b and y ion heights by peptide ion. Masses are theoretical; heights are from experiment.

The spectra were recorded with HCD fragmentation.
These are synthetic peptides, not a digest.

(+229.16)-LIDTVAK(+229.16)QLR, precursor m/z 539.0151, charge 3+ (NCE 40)
pico m/z 175.119, int. 43 y1
pico m/z 288.203, int. 4 y2
pico m/z 343.254, int. 26 b1
pico m/z 387.263, int. 3 y4(2+)
pico m/z 416.262, int. 4 y3
pico m/z 422.782, int. 6 y5(2+)
pico m/z 456.338, int. 12 b2
pico m/z 472.316, int. 5 y6(2+)
pico m/z 522.840, int. 100 y7(2+)
pico m/z 571.365, int. 65 b3
pico m/z 580.353, int. 14 y8(2+)
pico m/z 600.392, int. 35 b7(2+)
pico m/z 636.896, int. 34 y9(2+)
pico m/z 664.421, int. 30 b8(2+)
pico m/z 672.413, int. 27 b4
pico m/z 720.963, int. 23 b9(2+)
pico m/z 771.481, int. 9 b5
pico m/z 773.519, int. 3 y4
pico m/z 842.518, int. 4 b6
pico m/z 844.557, int. 6 y5
pico m/z 943.625, int. 2 y6
pico m/z 1044.673, int. 3 y7
pico m/z 1159.700, int. 5 y8
pico m/z 1272.784, int. 2 y9

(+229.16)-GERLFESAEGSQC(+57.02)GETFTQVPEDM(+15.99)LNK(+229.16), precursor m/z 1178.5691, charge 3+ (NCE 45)
pico m/z 287.192, int. 14 b1
pico m/z 376.276, int. 94 y1
pico m/z 416.234, int. 21 b2
pico m/z 416.748, int. 8 b5(2+)
pico m/z 481.269, int. 16 b6(2+)
pico m/z 490.319, int. 100 y2
pico m/z 524.785, int. 16 b7(2+)
pico m/z 560.303, int. 14 b8(2+)
pico m/z 572.335, int. 30 b3
pico m/z 603.403, int. 46 y3
pico m/z 624.825, int. 34 b9(2+)
pico m/z 653.335, int. 22 b10(2+)
pico m/z 685.419, int. 9 b4
pico m/z 696.852, int. 22 b11(2+)
pico m/z 760.881, int. 37 b12(2+)
pico m/z 840.896, int. 14 b13(2+)
pico m/z 869.407, int. 20 b14(2+)
pico m/z 933.928, int. 31 b15(2+)
pico m/z 961.530, int. 28 b6
pico m/z 1048.562, int. 11 b7
pico m/z 1119.600, int. 14 b8
pico m/z 1248.642, int. 33 b9
pico m/z 1305.664, int. 17 b10
pico m/z 1392.696, int. 14 b11

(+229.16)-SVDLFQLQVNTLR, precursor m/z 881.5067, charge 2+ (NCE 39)
pico m/z 175.119, int. 41 y1
pico m/z 288.203, int. 11 y2
pico m/z 317.202, int. 41 b1
pico m/z 416.271, int. 13 b2
pico m/z 503.294, int. 7 y4
pico m/z 531.298, int. 100 b3
pico m/z 602.362, int. 7 y5
pico m/z 644.382, int. 55 b4
pico m/z 730.421, int. 7 y6
pico m/z 791.450, int. 34 b5
pico m/z 843.505, int. 8 y7
pico m/z 919.509, int. 35 b6
pico m/z 971.563, int. 7 y8
pico m/z 1032.593, int. 9 b7
pico m/z 1118.632, int. 9 y9
pico m/z 1160.651, int. 5 b8
pico m/z 1231.716, int. 24 y10
pico m/z 1346.743, int. 6 y11
pico m/z 1445.811, int. 3 y12

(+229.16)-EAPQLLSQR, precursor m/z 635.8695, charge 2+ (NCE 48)
pico m/z 175.119, int. 43 y1
pico m/z 303.178, int. 7 y2
pico m/z 359.213, int. 88 b1
pico m/z 390.210, int. 7 y3
pico m/z 430.250, int. 100 b2
pico m/z 503.294, int. 4 y4
pico m/z 527.303, int. 15 b3
pico m/z 616.378, int. 3 y5
pico m/z 655.361, int. 41 b4
pico m/z 744.436, int. 1 y6
pico m/z 768.445, int. 4 b5
pico m/z 841.489, int. 3 y7
pico m/z 912.526, int. 3 y8

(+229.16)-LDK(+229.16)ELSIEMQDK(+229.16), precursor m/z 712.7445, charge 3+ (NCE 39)
pico m/z 343.254, int. 24 b1
pico m/z 376.276, int. 100 y1
pico m/z 408.273, int. 5 b3(2+)
pico m/z 458.281, int. 52 b2
pico m/z 472.794, int. 45 b4(2+)
pico m/z 491.303, int. 20 y2
pico m/z 529.337, int. 21 b5(2+)
pico m/z 572.853, int. 32 b6(2+)
pico m/z 619.361, int. 15 y3
pico m/z 629.395, int. 7 b7(2+)
pico m/z 693.916, int. 15 b8(2+)
pico m/z 750.402, int. 13 y4
pico m/z 879.444, int. 13 y5
pico m/z 880.979, int. 5 b11(2+)
pico m/z 944.582, int. 14 b4
pico m/z 992.528, int. 6 y6
pico m/z 1057.666, int. 4 b5
pico m/z 1079.560, int. 7 y7
pico m/z 1144.698, int. 7 b6
pico m/z 1192.645, int. 5 y8

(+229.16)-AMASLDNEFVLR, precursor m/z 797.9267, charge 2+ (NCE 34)
pico m/z 175.119, int. 86 y1
pico m/z 301.207, int. 86 b1
pico m/z 432.248, int. 43 b2
pico m/z 503.285, int. 29 b3
pico m/z 534.340, int. 43 y4
pico m/z 590.317, int. 29 b4
pico m/z 703.401, int. 14 b5
pico m/z 777.425, int. 100 y6
pico m/z 818.428, int. 86 b6
pico m/z 1061.513, int. 29 b8
pico m/z 1092.568, int. 14 y9
pico m/z 1163.605, int. 14 y10
pico m/z 1208.582, int. 14 b9
pico m/z 1294.646, int. 29 y11

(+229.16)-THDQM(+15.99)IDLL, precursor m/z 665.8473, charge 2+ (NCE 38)
pico m/z 132.102, int. 1 y1
pico m/z 245.186, int. 5 y2
pico m/z 331.218, int. 4 b1
pico m/z 356.185, int. 100 b4(2+)
pico m/z 429.702, int. 99 b5(2+)
pico m/z 468.277, int. 11 b2
pico m/z 486.245, int. 6 b6(2+)
pico m/z 543.758, int. 55 b7(2+)
pico m/z 583.304, int. 31 b3
pico m/z 711.362, int. 15 b4
pico m/z 858.398, int. 6 b5
pico m/z 1086.509, int. 2 b7

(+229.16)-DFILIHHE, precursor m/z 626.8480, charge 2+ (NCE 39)
pico m/z 148.060, int. 7 y1
pico m/z 285.119, int. 100 y2
pico m/z 345.197, int. 44 b1
pico m/z 422.178, int. 12 y3
pico m/z 484.792, int. 2 b6(2+)
pico m/z 492.266, int. 48 b2
pico m/z 535.262, int. 1 y4
pico m/z 553.321, int. 2 b7(2+)
pico m/z 605.350, int. 78 b3
pico m/z 718.434, int. 94 b4
pico m/z 831.518, int. 35 b5
pico m/z 968.577, int. 4 b6

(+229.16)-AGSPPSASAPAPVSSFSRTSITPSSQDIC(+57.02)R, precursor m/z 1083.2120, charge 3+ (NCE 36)
pico m/z 175.119, int. 37 y1
pico m/z 301.207, int. 25 b1
pico m/z 358.229, int. 31 b2
pico m/z 445.261, int. 100 b3
pico m/z 448.234, int. 91 y3
pico m/z 563.261, int. 5 y4
pico m/z 726.398, int. 11 b6
pico m/z 797.435, int. 10 b7
pico m/z 884.468, int. 21 b8
pico m/z 942.494, int. 6 b18(2+)
pico m/z 955.505, int. 39 b9
pico m/z 962.436, int. 23 y8
pico m/z 1036.534, int. 7 b20(2+)
pico m/z 1063.484, int. 27 y9
pico m/z 1123.594, int. 18 b11
pico m/z 1143.600, int. 8 b22(2+)
pico m/z 1147.066, int. 31 y21(2+)
pico m/z 1182.584, int. 10 y22(2+)
pico m/z 1226.100, int. 10 y23(2+)
pico m/z 1263.600, int. 7 y11
pico m/z 1353.661, int. 18 y26(2+)
pico m/z 1364.647, int. 9 y12
pico m/z 1400.701, int. 20 b27(2+)
pico m/z 1402.188, int. 41 y27(2+)

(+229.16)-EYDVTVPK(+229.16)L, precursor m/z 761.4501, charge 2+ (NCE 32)
pico m/z 359.213, int. 27 b1
pico m/z 489.360, int. 3 y2
pico m/z 522.276, int. 13 b2
pico m/z 586.413, int. 100 y3
pico m/z 637.303, int. 52 b3
pico m/z 685.481, int. 11 y4
pico m/z 695.903, int. 27 b8(2+)
pico m/z 736.371, int. 21 b4
pico m/z 786.529, int. 17 y5
pico m/z 837.419, int. 27 b5
pico m/z 885.597, int. 26 y6
pico m/z 936.488, int. 41 b6
pico m/z 1000.624, int. 9 y7
pico m/z 1163.687, int. 9 y8

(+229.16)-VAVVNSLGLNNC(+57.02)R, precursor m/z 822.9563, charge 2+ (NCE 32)
pico m/z 175.119, int. 22 y1
pico m/z 329.239, int. 100 b1
pico m/z 335.150, int. 8 y2
pico m/z 400.276, int. 98 b2
pico m/z 449.193, int. 7 y3
pico m/z 499.344, int. 92 b3
pico m/z 563.235, int. 10 y4
pico m/z 598.413, int. 46 b4
pico m/z 676.320, int. 5 y5
pico m/z 712.456, int. 27 b5
pico m/z 733.341, int. 26 y6
pico m/z 799.488, int. 30 b6
pico m/z 846.425, int. 14 y7
pico m/z 912.572, int. 19 b7
pico m/z 933.457, int. 23 y8
pico m/z 969.593, int. 26 b8
pico m/z 1047.500, int. 54 y9
pico m/z 1082.677, int. 13 b9
pico m/z 1146.568, int. 63 y10
pico m/z 1196.720, int. 7 b10
pico m/z 1245.637, int. 40 y11
pico m/z 1310.763, int. 4 b11
pico m/z 1316.674, int. 94 y12
pico m/z 1470.794, int. 8 b12

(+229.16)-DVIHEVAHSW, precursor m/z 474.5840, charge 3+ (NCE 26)
pico m/z 205.097, int. 25 y1
pico m/z 292.129, int. 45 y2
pico m/z 345.197, int. 10 b1
pico m/z 347.708, int. 44 b4(2+)
pico m/z 412.229, int. 51 b5(2+)
pico m/z 429.188, int. 8 y3
pico m/z 433.201, int. 21 y7(2+)
pico m/z 444.266, int. 38 b2
pico m/z 461.763, int. 38 b6(2+)
pico m/z 497.282, int. 57 b7(2+)
pico m/z 500.225, int. 7 y4
pico m/z 539.277, int. 3 y9(2+)
pico m/z 557.350, int. 100 b3
pico m/z 565.811, int. 40 b8(2+)
pico m/z 599.294, int. 16 y5
pico m/z 609.327, int. 33 b9(2+)
pico m/z 694.409, int. 9 b4
pico m/z 728.336, int. 29 y6
pico m/z 823.451, int. 11 b5
pico m/z 865.395, int. 8 y7
pico m/z 922.520, int. 14 b6
pico m/z 993.557, int. 35 b7

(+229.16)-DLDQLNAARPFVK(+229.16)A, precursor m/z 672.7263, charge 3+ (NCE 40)
pico m/z 345.197, int. 68 b1
pico m/z 395.755, int. 5 y5(2+)
pico m/z 447.313, int. 36 y2
pico m/z 458.281, int. 19 b2
pico m/z 473.805, int. 2 y6(2+)
pico m/z 509.324, int. 2 y7(2+)
pico m/z 544.843, int. 3 y8(2+)
pico m/z 546.381, int. 20 y3
pico m/z 573.308, int. 100 b3
pico m/z 601.864, int. 3 y9(2+)
pico m/z 613.838, int. 12 b9(2+)
pico m/z 658.406, int. 2 y10(2+)
pico m/z 693.450, int. 13 y4
pico m/z 701.367, int. 57 b4
pico m/z 722.435, int. 24 y11(2+)
pico m/z 779.949, int. 3 y12(2+)
pico m/z 785.433, int. 3 b12(2+)
pico m/z 790.502, int. 59 y5
pico m/z 814.451, int. 20 b5
pico m/z 836.491, int. 10 y13(2+)
pico m/z 928.494, int. 14 b6
pico m/z 999.531, int. 7 b7
pico m/z 1070.568, int. 8 b8
pico m/z 1202.721, int. 3 y9